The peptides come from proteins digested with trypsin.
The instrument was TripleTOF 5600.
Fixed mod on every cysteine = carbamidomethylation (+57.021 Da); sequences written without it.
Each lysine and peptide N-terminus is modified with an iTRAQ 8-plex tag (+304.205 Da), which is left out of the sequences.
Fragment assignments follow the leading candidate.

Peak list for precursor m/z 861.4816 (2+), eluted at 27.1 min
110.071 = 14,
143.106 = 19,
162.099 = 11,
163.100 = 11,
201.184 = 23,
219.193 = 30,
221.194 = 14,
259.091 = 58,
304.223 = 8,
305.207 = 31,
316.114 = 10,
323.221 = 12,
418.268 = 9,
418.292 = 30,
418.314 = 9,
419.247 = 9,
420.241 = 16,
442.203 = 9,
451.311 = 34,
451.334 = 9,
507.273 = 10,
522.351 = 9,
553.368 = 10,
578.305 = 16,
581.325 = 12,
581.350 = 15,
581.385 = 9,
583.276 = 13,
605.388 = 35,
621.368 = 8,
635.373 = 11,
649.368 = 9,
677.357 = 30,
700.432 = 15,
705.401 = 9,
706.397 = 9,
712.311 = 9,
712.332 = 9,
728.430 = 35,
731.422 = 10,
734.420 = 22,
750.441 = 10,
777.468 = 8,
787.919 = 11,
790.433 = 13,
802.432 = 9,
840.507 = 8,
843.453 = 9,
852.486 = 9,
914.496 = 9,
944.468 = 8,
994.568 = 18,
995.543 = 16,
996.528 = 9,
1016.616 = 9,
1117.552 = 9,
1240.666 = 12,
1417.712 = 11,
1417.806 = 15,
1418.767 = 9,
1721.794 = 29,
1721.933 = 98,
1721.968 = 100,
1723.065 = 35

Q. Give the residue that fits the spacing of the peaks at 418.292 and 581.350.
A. Measured gap 163.058 versus residue mass 163.063: a match to tyrosine (Y).

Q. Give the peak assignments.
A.
  418.292 b1
  451.311 y1
  553.368 a2
  581.350 b2
  605.388 y3
  700.432 a3
  728.430 b3
  734.420 y4
  852.486 precursor-18(2+)
  994.568 y6
  1721.968 precursor

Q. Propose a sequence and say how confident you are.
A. LYFPYEPGK
Assignment confidence: 0.95

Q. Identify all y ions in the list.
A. y1, y3, y4 and y6.

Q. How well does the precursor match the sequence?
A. Theory gives m/z 861.4898; the error is then -9.5 ppm.

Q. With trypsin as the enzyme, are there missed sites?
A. No.